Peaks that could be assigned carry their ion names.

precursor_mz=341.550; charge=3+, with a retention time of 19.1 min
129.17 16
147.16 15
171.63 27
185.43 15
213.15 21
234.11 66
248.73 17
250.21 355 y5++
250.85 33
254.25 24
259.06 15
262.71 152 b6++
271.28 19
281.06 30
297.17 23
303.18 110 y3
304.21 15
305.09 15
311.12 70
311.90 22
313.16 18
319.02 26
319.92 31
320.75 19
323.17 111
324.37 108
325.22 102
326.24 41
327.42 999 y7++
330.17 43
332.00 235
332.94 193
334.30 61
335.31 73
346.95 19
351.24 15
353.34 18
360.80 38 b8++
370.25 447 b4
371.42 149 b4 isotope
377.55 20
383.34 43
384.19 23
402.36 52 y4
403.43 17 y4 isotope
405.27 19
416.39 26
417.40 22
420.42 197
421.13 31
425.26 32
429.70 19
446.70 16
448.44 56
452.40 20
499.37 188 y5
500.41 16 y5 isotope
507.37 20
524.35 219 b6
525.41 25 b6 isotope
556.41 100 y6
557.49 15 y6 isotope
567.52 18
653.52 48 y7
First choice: KAAVPGPVGVK
Confidence in the match: 0.99
Other candidates: none in contention
PTMs: none
Molecular formula: C47H83N13O12
Share of listed intensity explained: 58%
Order not fixed by the main ion series: K1-V4, G9-K11

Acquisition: Sample organism: Magallana gigas. Experimental condition: material: gill mitochondria. Proteolysis: trypsin. How were the ions fragmented? By CID. Expect fragment mass errors of up to 0.5 m/z.